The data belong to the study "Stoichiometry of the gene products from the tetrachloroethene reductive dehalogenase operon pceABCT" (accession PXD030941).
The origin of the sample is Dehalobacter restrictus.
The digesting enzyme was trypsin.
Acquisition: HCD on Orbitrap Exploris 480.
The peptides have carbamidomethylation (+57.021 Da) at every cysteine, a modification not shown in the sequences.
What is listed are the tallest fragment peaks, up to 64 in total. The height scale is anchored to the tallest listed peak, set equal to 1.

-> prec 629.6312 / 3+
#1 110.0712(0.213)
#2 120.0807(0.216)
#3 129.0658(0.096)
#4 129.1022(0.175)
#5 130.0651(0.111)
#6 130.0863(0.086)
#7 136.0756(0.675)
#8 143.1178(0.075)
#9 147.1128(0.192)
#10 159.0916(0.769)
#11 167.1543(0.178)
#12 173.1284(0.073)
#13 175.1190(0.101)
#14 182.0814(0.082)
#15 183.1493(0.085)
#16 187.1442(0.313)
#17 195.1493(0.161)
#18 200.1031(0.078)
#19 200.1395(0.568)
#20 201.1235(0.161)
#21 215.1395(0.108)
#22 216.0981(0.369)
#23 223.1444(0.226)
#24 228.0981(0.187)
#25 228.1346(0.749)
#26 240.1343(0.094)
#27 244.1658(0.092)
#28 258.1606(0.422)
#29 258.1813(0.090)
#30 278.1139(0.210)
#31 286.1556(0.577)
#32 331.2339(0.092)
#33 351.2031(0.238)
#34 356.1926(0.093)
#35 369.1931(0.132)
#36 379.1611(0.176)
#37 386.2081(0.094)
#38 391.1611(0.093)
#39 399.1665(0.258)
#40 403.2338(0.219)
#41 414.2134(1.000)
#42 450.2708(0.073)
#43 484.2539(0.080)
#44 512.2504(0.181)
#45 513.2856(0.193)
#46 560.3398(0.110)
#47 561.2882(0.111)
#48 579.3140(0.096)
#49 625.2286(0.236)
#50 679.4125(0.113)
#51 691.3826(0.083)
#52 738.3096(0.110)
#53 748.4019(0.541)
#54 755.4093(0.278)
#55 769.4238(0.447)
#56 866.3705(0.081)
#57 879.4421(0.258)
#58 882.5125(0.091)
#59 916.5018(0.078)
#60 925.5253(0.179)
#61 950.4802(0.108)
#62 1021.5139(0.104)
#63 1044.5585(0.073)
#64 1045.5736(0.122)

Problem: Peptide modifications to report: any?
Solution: No reportable modification.

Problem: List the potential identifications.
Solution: YNMTDIQAAMGMTQLAK
Conf.: high, 99%
Other candidates: none found

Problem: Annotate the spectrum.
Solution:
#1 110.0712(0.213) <?>
#2 120.0807(0.216) <?>
#3 129.0658(0.096) <?>
#4 129.1022(0.175) <y1-H2O>
#5 130.0651(0.111) <?>
#6 130.0863(0.086) <y1-NH3>
#7 136.0756(0.675) <immonium Y>
#8 143.1178(0.075) <?>
#9 147.1128(0.192) <y1>
#10 159.0916(0.769) <?>
#11 167.1543(0.178) <?>
#12 173.1284(0.073) <?>
#13 175.1190(0.101) <?>
#14 182.0814(0.082) <?>
#15 183.1493(0.085) <?>
#16 187.1442(0.313) <?>
#17 195.1493(0.161) <?>
#18 200.1031(0.078) <?>
#19 200.1395(0.568) <y2-H2O>
#20 201.1235(0.161) <y2-NH3>
#21 215.1395(0.108) <?>
#22 216.0981(0.369) <?>
#23 223.1444(0.226) <?>
#24 228.0981(0.187) <?>
#25 228.1346(0.749) <?>
#26 240.1343(0.094) <?>
#27 244.1658(0.092) <?>
#28 258.1606(0.422) <?>
#29 258.1813(0.090) <?>
#30 278.1139(0.210) <b2>
#31 286.1556(0.577) <?>
#32 331.2339(0.092) <y3>
#33 351.2031(0.238) <?>
#34 356.1926(0.093) <?>
#35 369.1931(0.132) <?>
#36 379.1611(0.176) <?>
#37 386.2081(0.094) <?>
#38 391.1611(0.093) <?>
#39 399.1665(0.258) <?>
#40 403.2338(0.219) <?>
#41 414.2134(1.000) <?>
#42 450.2708(0.073) <?>
#43 484.2539(0.080) <?>
#44 512.2504(0.181) <?>
#45 513.2856(0.193) <?>
#46 560.3398(0.110) <y5>
#47 561.2882(0.111) <?>
#48 579.3140(0.096) <?>
#49 625.2286(0.236) <b5>
#50 679.4125(0.113) <?>
#51 691.3826(0.083) <y6>
#52 738.3096(0.110) <b6>
#53 748.4019(0.541) <y7>
#54 755.4093(0.278) <?>
#55 769.4238(0.447) <?>
#56 866.3705(0.081) <b7>
#57 879.4421(0.258) <y8>
#58 882.5125(0.091) <?>
#59 916.5018(0.078) <?>
#60 925.5253(0.179) <?>
#61 950.4802(0.108) <y9>
#62 1021.5139(0.104) <y10>
#63 1044.5585(0.073) <?>
#64 1045.5736(0.122) <?>

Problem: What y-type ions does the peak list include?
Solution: y1, y3, y5, y6, y7, y8, y9 and y10.

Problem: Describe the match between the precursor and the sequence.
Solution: The calculated m/z comes out at 629.6318, for an error of -1.0 ppm.